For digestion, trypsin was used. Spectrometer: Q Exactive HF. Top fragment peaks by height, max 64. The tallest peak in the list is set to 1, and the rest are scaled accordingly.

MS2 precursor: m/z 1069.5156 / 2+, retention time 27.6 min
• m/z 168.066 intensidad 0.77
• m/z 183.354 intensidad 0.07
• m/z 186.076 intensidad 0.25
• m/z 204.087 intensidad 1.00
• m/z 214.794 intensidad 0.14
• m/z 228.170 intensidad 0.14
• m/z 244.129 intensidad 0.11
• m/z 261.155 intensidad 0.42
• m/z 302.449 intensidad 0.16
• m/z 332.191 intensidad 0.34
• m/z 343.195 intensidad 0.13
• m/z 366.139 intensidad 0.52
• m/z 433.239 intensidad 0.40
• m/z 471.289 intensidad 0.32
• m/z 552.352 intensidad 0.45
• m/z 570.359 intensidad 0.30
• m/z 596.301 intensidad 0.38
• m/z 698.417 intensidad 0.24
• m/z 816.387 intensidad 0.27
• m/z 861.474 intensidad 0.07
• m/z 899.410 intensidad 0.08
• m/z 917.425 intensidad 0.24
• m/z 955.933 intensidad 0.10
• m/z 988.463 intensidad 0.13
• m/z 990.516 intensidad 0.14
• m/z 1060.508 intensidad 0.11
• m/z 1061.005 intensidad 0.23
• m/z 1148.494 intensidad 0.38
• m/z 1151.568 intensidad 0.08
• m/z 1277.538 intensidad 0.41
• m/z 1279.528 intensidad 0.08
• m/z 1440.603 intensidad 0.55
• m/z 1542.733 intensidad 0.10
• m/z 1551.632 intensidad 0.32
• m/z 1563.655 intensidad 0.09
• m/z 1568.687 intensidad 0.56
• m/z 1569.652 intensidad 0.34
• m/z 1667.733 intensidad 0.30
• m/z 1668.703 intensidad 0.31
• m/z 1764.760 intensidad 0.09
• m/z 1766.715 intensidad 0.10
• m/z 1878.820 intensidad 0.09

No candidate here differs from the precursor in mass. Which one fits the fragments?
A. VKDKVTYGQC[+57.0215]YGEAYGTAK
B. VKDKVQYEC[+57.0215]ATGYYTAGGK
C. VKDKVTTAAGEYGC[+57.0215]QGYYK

B, that is, VKDKVQYEC[+57.0215]ATGYYTAGGK.

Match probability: 99%
Peak assignments: y3 (261.155); y4 (332.191); y5 (433.239); y6 (596.301); y8 (816.387); y9 (917.425); y10 (988.463); y11 (1148.494); y12 (1277.538); y13 (1440.603); y15 (1667.733); y17++ (955.933); b2 (228.170); b3 (343.195); b4 (471.289); b5 (570.359); b6 (698.417); b7 (861.474); b8 (990.516); b13 (1542.733); y3-NH3 (244.129); y9-H2O (899.410); y14-NH3 (1551.632); b5-H2O (552.352); precursor-H2O++ (1060.508); precursor-NH3++ (1061.005)